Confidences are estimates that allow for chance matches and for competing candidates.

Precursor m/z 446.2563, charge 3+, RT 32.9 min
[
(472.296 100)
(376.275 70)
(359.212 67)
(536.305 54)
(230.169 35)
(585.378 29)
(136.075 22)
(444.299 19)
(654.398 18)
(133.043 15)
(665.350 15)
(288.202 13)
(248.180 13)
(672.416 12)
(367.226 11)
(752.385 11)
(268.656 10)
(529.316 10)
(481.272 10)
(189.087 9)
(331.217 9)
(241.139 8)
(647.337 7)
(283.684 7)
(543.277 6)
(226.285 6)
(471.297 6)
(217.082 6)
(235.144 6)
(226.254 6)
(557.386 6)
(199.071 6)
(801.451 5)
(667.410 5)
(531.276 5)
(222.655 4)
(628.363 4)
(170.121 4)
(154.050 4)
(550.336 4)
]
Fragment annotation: b2 = 472.30 | y1 = 376.28 | b1 = 359.21 | y2 = 536.31 | tag ion = 230.17 | b3 = 585.38 | a2 = 444.30 | b4-18 = 654.40 | C(cam) immonium = 133.04 | y3 = 665.35 | b4 = 672.42 | y4 = 752.39 | y2^2 = 268.66 | y6-17^2 = 481.27 | SE-28 internal = 189.09 | a1 = 331.22 | y3-18 = 647.34 | SE internal = 217.08 | a3 = 557.39 | SE-18 internal = 199.07 | b5 = 801.45
Rank 1: [TMT6plex]-EIISEC[Carbamidomethyl]K[TMT6plex] (99%)
Molecular formula: C52[13C]8H103N11[15N]2O18S; Calculated mass: 1335.7474 Da; Explained intensity: 78%; Protein: Ubiquitin-associated and SH3 domain-containing protein B (UBASH3B, Q8TF42); Residues: 559-565; Precursor neutral mass: 1335.747 Da; Order not fixed by the main ion series: none

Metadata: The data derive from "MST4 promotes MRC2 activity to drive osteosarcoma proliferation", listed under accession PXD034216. Taxon: Homo sapiens. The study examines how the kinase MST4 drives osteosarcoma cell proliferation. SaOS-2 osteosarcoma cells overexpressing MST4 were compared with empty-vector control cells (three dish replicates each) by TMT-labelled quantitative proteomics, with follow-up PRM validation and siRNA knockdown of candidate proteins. Conditions of this sample: strain: SaOS-2; material: osteosarcoma cells; tmt mix: MST4 overexpression and empty vector control, three replicates each. The proteins were cleaved with trypsin. Mass spectrometer: Orbitrap Fusion. Fragmentation method: HCD.